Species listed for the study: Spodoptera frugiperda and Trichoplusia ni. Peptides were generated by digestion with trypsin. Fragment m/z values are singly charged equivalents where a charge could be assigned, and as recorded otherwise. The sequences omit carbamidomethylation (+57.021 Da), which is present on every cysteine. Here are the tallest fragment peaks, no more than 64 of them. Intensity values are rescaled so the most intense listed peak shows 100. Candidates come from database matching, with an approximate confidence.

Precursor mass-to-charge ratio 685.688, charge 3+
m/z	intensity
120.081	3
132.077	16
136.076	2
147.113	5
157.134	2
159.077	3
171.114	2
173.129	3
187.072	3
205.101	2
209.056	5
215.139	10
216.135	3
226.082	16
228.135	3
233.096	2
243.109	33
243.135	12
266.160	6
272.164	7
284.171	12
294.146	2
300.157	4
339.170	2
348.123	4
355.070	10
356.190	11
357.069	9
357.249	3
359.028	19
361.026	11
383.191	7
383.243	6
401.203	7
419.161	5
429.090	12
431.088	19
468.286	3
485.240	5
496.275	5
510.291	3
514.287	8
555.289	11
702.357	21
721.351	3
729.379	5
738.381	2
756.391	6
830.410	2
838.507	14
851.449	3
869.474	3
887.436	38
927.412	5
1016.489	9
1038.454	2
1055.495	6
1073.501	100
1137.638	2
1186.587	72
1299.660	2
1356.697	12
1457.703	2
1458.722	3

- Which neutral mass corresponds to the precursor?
  With 1.00728 as the proton mass, (m/z − 1.00728) × 3 = 2054.042 Da.

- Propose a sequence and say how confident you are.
  NQIELTGIIGEGQFGDVHK
Reliability: secure, 99%

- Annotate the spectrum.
  1073.501 = y(10); 1186.587 = y(11); 887.436 = y(8); 243.109 = b(2); 702.357 = y(6); 226.082 = b(2)-NH3; 1356.697 = y(13); 284.171 = y(2); 243.135 = int. IE; 555.289 = y(5); 356.190 = b(3); 215.139 = int. LT; 1016.489 = y(9); 401.203 = int. ELTG; 383.243 = y(3); 756.391 = b(7); 1055.495 = y(10)-H2O; 266.160 = y(2)-H2O; 485.240 = b(4); 729.379 = y(14)^2; 147.113 = y(1); 300.157 = int. IGE; 851.449 = b(8)-H2O; 159.077 = int. TG; 187.072 = int. GE; 120.081 = imm F; 869.474 = b(8); 339.170 = b(3)-NH3; 738.381 = b(7)-H2O; 830.410 = y(7); 171.114 = int. GI; 1299.660 = y(12)

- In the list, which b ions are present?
  b2, b3, b4, b7 and b8.

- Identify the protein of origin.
  Focal adhesion kinase 1 isoform X10 (LOC118277302, A0A9R0DSI0, Spodoptera frugiperda), residues 568 to 586; the same sequence is also encoded elsewhere (other genes: 2).

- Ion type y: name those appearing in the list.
  y1, y2, y3, y5, y6, y7, y8, y9, y10, y11, y12, y13 and y14.